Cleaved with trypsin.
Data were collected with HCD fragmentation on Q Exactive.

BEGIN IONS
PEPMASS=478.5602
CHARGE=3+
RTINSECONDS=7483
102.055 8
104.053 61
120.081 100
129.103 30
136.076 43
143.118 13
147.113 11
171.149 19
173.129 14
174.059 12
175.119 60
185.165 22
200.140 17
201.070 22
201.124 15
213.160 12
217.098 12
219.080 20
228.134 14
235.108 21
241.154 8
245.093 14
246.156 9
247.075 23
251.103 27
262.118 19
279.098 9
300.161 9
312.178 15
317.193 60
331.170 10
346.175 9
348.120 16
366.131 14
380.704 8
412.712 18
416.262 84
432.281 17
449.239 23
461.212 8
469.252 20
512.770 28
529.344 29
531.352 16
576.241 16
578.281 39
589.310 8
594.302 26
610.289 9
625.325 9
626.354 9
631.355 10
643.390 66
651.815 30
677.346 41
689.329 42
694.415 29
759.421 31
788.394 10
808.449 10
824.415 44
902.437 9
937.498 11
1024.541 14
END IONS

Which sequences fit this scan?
{"MDYSLFVEHHR": "99%"}

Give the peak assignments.
120.081 = immonium F | 104.053 = immonium M | 175.119 = y1 | 824.415 = y6 | 136.076 = immonium Y | 677.346 = y5 | 578.281 = y4 | 651.815 = y10^2 | 512.770 = y8^2 | 251.103 = int YS | 594.302 = y9^2 | 247.075 = b2 | 449.239 = y3 | 469.252 = y7^2 | 219.080 = a2 | 412.712 = y6^2 | 348.120 = int DYS-H2O | 312.178 = y2 | 201.124 = int SL | 173.129 = int SL-CO | 366.131 = int DYS | 1024.541 = y8 | 937.498 = y7 | 279.098 = int DY | 102.055 = immonium E
Probable second peptide in the scan: M[Oxidation]NKADLVNLVAAR/3 at m/z 477.60, with 246.156 = y2 | 317.193 = y3 | 416.262 = y4 | 529.344 = y5 | 576.241 = b5 | 643.390 = y6 | 689.329 = b6 | 788.394 = b7 | 902.437 = b8